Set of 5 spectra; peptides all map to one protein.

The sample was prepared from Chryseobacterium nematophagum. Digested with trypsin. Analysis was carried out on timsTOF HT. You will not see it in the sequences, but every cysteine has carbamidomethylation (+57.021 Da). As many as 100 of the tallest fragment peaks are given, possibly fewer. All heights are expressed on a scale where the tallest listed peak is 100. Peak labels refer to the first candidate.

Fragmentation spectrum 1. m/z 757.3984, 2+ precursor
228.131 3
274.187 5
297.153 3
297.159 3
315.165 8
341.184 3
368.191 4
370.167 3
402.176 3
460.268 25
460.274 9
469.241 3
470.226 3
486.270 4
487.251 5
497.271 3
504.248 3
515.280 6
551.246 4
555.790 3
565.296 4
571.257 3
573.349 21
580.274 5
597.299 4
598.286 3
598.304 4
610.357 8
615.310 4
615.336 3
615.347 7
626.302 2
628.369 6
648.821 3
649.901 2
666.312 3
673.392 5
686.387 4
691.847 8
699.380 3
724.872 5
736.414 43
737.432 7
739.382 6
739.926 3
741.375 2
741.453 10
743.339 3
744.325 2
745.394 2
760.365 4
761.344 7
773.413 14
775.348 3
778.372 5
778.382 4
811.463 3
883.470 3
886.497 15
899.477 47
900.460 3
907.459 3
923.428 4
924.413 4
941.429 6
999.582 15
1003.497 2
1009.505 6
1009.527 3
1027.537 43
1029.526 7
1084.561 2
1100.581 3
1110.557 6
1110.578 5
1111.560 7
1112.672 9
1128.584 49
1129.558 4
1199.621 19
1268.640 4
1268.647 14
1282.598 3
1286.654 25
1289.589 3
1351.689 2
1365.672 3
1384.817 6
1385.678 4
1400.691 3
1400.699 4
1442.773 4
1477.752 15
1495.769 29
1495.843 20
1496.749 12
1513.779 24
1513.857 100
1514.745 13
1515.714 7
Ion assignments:
| m/z | ion |
|---|---|
| 274.187 | y(2) +VR |
| 460.268 | y(3) +W |
| 573.349 | y(4) +I |
| 736.414 | y(5) +Y |
| 899.477 | y(6) +Y |
| 1027.537 | y(7) +Q |
| 1128.584 | y(8) +T |
| 1199.621 | y(9) +A |
| 1286.654 | y(10) +S |
| 1400.699 | y(11) +N |
| 228.131 | b(2) +LN |
| 315.165 | b(3) +S |
| 487.251 | b(5) +AT |
| 615.310 | b(6) +Q |
| 778.372 | b(7) +Y |
| 941.429 | b(8) +Y |
| 1110.578 | y(8)-H2O |
| 1111.560 | y(8)-NH3 |
| 555.790 | y(8)-H2O(2+) |
| 1268.640 | y(10)-H2O |
| 691.847 | y(11)-H2O(2+) |
| 297.153 | b(3)-H2O |
| 368.191 | b(4)-H2O |
| 469.241 | b(5)-H2O |
| 470.226 | b(5)-NH3 |
| 597.299 | b(6)-H2O |
| 598.286 | b(6)-NH3 |
| 760.365 | b(7)-H2O |
| 761.344 | b(7)-NH3 |
| 923.428 | b(8)-H2O |
| 924.413 | b(8)-NH3 |
| 1513.779 | prec |
Matches: {"LNSATQYYIWVR": "confident, 99%"}
Further peaks fit a co-eluting peptide: SYKIFDESGKLILSAPLGSNK/3 at m/z 756.42, with y(6) 615.347, y(7) 686.387, y(8) 773.413, y(9) 886.497, y(10) 999.582, y(11) 1112.672, b(11) 1268.647, y(14) 1384.817, y(15) 1513.857

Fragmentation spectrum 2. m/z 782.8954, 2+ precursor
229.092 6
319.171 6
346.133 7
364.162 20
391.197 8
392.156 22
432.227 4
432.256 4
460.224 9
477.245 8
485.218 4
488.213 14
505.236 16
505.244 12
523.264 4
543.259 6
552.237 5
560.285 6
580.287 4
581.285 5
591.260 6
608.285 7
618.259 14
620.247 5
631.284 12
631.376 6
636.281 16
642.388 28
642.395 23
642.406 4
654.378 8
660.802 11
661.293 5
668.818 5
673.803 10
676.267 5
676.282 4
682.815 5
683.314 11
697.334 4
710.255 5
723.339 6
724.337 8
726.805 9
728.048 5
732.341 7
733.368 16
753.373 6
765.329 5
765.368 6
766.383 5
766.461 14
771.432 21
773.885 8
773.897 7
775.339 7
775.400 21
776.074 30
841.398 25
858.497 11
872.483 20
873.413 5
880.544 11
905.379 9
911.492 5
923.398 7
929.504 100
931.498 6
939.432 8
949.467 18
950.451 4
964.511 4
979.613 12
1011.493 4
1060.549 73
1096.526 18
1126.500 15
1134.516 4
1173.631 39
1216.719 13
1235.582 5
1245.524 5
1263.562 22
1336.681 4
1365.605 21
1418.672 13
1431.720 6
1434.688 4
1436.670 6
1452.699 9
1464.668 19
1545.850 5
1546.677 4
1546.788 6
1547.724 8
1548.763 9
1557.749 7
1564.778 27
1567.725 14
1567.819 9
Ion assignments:
| m/z | ion |
|---|---|
| 319.171 | y(3) +GSR |
| 432.256 | y(4) +L |
| 642.395 | y(6) +PI |
| 771.432 | y(7) +E |
| 872.483 | y(8) +T |
| 929.504 | y(9) +G |
| 1060.549 | y(10) +M |
| 1173.631 | y(11) +L |
| 1336.681 | y(12) +Y |
| 229.092 | b(3) +NGG |
| 392.156 | b(4) +Y |
| 505.244 | b(5) +L |
| 636.281 | b(6) +M |
| 923.398 | b(9) +GTE |
| 911.492 | y(9)-H2O |
| 488.213 | b(5)-NH3 |
| 618.259 | b(6)-H2O |
| 676.282 | b(7)-NH3 |
| 905.379 | b(9)-H2O |
| 364.162 | a(4) |
| 477.245 | a(5) |
| 608.285 | a(6) |
| 773.885 | prec-H2O(2+) |
| 1564.778 | prec |
| 391.197 | int. GGYL |
Matches: {"NGGYLMGTEPILGSR": "confident, 99%"}

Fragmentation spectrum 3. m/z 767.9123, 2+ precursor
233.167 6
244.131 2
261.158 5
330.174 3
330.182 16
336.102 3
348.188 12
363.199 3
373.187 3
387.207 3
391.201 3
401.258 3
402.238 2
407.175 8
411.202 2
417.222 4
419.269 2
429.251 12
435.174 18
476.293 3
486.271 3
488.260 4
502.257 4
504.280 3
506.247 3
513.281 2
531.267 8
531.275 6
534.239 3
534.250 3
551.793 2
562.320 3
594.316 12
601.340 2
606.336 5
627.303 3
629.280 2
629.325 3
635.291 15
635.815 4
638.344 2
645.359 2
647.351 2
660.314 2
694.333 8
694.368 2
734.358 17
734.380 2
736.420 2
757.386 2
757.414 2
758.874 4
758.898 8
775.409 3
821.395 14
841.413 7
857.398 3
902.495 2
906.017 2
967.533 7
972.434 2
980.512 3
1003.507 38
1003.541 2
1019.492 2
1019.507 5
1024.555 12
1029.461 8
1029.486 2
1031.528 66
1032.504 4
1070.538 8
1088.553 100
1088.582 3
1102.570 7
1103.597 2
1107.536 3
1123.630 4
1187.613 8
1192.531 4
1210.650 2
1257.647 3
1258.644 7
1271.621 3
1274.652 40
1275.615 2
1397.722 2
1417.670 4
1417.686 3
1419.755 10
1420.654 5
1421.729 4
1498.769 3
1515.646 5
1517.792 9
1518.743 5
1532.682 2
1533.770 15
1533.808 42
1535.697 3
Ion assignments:
| m/z | ion |
|---|---|
| 417.222 | y(4) |
| 488.260 | y(5) +A |
| 635.291 | y(6) +M[+15.9949] |
| 734.358 | y(7) +V |
| 821.395 | y(8) +S |
| 411.202 | y(8)(2+) |
| 1031.528 | y(10) +PL |
| 1088.553 | y(11) +G |
| 1187.613 | y(12) +V |
| 594.316 | y(12)(2+) |
| 1274.652 | y(13) +S |
| 694.368 | y(14)(2+) +I |
| 261.158 | b(2) +FI |
| 348.188 | b(3) +S |
| 504.280 | b(5) +VG |
| 601.340 | b(6) +P |
| 967.533 | y(10)-CH4SO |
| 1024.555 | y(11)-CH4SO |
| 1070.538 | y(11)-H2O |
| 1210.650 | y(13)-CH4SO |
| 1257.647 | y(13)-NH3 |
| 629.325 | y(13)-NH3(2+) |
| 330.182 | b(3)-H2O |
| 429.251 | b(4)-H2O |
| 486.271 | b(5)-H2O |
| 233.167 | a(2) |
| 758.898 | prec-H2O(2+) |
| 244.131 | int. SVG |
Matches: {"FISVGPLSVM[+15.9949]AQGGR": "confident, 99%"}

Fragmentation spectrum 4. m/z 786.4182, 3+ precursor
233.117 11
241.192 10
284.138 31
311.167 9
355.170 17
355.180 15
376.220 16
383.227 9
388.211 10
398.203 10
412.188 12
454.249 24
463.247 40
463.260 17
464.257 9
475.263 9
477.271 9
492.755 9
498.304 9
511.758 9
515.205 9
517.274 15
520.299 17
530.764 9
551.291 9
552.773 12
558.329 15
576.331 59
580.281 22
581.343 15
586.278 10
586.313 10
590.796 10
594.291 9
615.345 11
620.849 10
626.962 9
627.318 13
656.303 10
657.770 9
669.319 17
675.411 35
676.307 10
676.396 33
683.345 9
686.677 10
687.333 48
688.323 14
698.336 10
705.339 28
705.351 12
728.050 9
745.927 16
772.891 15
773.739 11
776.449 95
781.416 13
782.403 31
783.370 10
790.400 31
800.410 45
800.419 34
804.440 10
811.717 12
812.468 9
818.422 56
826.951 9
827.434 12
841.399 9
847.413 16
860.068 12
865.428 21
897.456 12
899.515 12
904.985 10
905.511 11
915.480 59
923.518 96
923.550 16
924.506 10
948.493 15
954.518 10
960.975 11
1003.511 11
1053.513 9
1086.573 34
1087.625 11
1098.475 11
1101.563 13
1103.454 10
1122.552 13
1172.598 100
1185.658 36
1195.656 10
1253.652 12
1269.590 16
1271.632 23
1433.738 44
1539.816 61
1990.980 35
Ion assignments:
| m/z | ion |
|---|---|
| 376.220 | y(3) +QTK |
| 463.247 | y(4) +S |
| 576.331 | y(5) +L |
| 675.411 | y(6) +V |
| 776.449 | y(7) +T |
| 923.518 | y(8) +F |
| 1086.573 | y(9) +Y |
| 1185.658 | y(10) +V |
| 1539.816 | y(13) +PWA |
| 826.951 | y(14)(2+) +I |
| 705.339 | b(7) |
| 818.422 | b(8) +I |
| 915.480 | b(9) +P |
| 1101.563 | b(10) +W |
| 1172.598 | b(11) +A |
| 558.329 | y(5)-H2O |
| 905.511 | y(8)-H2O |
| 904.985 | y(16)-H2O(2+) |
| 948.493 | y(17)-H2O(2+) |
| 687.333 | b(7)-H2O |
| 688.323 | b(7)-NH3 |
| 800.419 | b(8)-H2O |
| 897.456 | b(9)-H2O |
| 1253.652 | b(12)-H2O |
| 284.138 | int. PW |
| 412.188 | int. YFT |
Matches: {"ITTQSSSIPWAVYFTVLSQTK": "confident, 99%"}

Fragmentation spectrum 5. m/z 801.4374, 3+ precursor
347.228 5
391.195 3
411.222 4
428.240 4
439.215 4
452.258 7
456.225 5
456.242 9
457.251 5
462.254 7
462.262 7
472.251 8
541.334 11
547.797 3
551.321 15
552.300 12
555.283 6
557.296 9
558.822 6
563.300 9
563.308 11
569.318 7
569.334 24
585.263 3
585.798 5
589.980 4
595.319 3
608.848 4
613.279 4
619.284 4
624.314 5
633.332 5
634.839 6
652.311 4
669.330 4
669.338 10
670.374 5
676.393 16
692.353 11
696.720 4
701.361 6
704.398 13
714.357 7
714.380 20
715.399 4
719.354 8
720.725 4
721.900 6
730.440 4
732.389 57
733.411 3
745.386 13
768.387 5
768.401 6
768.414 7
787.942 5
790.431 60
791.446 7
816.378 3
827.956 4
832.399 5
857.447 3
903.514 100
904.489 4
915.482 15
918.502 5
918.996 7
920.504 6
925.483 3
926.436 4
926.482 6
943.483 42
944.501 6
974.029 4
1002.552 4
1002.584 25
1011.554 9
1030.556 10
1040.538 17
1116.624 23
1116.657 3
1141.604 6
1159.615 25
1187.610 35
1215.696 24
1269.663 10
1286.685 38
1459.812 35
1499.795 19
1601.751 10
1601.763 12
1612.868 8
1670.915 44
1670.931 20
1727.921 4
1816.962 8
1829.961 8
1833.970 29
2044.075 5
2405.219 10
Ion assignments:
| m/z | ion |
|---|---|
| 347.228 | y(3) +ISK |
| 462.254 | y(4) +D |
| 563.300 | y(5) +T |
| 676.393 | y(6) +I |
| 790.431 | y(7) +N |
| 903.514 | y(8) +I |
| 452.258 | y(8)(2+) |
| 1002.584 | y(9) +V |
| 1116.624 | y(10) +N |
| 558.822 | y(10)(2+) |
| 1215.696 | y(11) +V |
| 1459.812 | y(13) +PF |
| 1670.915 | y(15) +PN |
| 1833.970 | y(16) +Y |
| 974.029 | y(17)(2+) +L |
| 456.242 | b(4) |
| 569.334 | b(5) +L |
| 732.389 | b(6) +Y |
| 943.483 | b(8) +PN |
| 1040.538 | b(9) +P |
| 1187.610 | b(10) +F |
| 1286.685 | b(11) +V |
| 1499.795 | b(13) +NV |
| 1612.868 | b(14) +I |
| 721.900 | y(13)-NH3(2+) |
| 1816.962 | y(16)-NH3 |
| 2044.075 | y(18)-NH3 |
| 439.215 | b(4)-NH3 |
| 551.321 | b(5)-H2O |
| 552.300 | b(5)-NH3 |
| 714.380 | b(6)-H2O |
| 925.483 | b(8)-H2O |
| 1269.663 | b(11)-NH3 |
| 541.334 | a(5) |
| 704.398 | a(6) |
| 1159.615 | a(10) |
| 391.195 | int. NLY |
| 456.225 | int. PNPF |
| 669.338 | int. PNPFVN |
Matches: {"EVINLYPNPFVNVINITDISK": "confident, 99%"}

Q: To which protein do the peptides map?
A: T9SS C-terminal target domain-containing protein (D1632_13480, A0A3M7L7M7).

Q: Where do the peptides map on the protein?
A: NGGYLMGTEPILGSR (182-196), LNSATQYYIWVR (319-330), FISVGPLSVMAQGGR (673-687), ITTQSSSIPWAVYFTVLSQTK (688-708), EVINLYPNPFVNVINITDISK (840-860).

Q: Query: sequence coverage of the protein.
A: That is 84 of 913 residues, so 9%.